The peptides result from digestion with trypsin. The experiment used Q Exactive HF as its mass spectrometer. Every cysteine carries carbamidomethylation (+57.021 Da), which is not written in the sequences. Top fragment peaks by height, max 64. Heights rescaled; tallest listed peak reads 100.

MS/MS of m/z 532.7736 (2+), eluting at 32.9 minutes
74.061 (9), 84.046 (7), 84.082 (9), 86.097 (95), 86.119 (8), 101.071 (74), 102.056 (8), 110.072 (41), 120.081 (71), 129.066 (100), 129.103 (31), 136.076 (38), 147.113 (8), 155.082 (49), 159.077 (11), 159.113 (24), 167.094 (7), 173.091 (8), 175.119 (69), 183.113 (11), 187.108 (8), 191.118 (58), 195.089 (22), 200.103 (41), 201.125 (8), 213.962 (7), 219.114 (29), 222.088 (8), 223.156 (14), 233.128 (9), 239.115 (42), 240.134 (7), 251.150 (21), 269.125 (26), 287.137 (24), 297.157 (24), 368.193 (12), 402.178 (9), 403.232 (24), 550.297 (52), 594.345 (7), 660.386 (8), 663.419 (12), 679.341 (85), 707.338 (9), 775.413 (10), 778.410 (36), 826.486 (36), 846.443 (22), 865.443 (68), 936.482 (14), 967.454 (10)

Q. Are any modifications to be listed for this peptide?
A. Nope.

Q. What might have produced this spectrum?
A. GAASVEFVER
Certainty: 99%

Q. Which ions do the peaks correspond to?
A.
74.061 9 ?
84.046 7 Imm-E-H2O
84.082 9 ?
86.097 95 ?
86.119 8 ?
101.071 74 a2
102.056 8 Imm-E
110.072 41 ?
120.081 71 Imm-F
129.066 100 b2
129.103 31 ?
136.076 38 ?
147.113 8 ?
155.082 49 ?
159.077 11 internal AS
159.113 24 internal SV-CO
167.094 7 ?
173.091 8 ?
175.119 69 y1
183.113 11 ?
187.108 8 internal SV
191.118 58 ?
195.089 22 ?
200.103 41 b3
201.125 8 ?
213.962 7 ?
219.114 29 ?
222.088 8 ?
223.156 14 ?
233.128 9 ?
239.115 42 ?
240.134 7 ?
251.150 21 ?
269.125 26 b4-H2O
287.137 24 b4
297.157 24 ?
368.193 12 b5-H2O
402.178 9 ?
403.232 24 y3
550.297 52 y4
594.345 7 ?
660.386 8 ?
663.419 12 ?
679.341 85 y5
707.338 9 ?
775.413 10 ?
778.410 36 y6
826.486 36 ?
846.443 22 ?
865.443 68 y7
936.482 14 y8
967.454 10 ?